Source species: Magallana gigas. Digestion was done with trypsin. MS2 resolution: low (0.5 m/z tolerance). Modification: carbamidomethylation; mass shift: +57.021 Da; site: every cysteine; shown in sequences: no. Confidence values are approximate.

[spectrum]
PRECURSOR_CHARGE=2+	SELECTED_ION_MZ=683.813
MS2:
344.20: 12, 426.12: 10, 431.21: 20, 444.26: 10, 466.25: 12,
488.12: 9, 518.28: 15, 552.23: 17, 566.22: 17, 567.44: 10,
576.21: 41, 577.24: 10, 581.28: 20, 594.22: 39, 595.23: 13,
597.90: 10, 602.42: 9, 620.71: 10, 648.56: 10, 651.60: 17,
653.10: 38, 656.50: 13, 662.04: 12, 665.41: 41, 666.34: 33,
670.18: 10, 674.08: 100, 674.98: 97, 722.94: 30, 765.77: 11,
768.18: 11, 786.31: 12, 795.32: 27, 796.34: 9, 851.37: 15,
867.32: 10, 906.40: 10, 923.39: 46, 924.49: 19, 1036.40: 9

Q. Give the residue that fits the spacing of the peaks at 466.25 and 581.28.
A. The spacing of 115.03 matches aspartate (D), whose residue mass is 115.03.

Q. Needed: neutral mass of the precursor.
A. Take the m/z, subtract 1.00728, multiply what remains by 2, and you get 1365.611 Da.

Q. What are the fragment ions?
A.
* 466.25 = y4
* 581.28 = y5 +D
* 795.32 = y7 +DV
* 923.39 = y8 +Q
* 1036.40 = y9 +I
* 597.90 = y11 2+ +AS
* 444.26 = b5
* 786.31 = b8 +QDV
* 906.40 = y8-NH3
* 426.12 = b5-H2O
* 670.18 = b7-NH3
* 796.34 = y7 M+1
* 924.49 = y8 M+1

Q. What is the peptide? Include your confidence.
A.
1. GDASIQDVDTAM(+15.99)K (confidence 0.99)

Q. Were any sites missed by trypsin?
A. No.

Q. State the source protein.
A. Hydroxyacyl-coenzyme A dehydrogenase, mitochondrial (CGI_10007699, K1PLM3), residues 231 to 243 (shared; other genes: 2).

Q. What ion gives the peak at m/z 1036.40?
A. mz=1036.40; ion=y9; description=the last 9 residues (IQDVDTAMK), charge 1+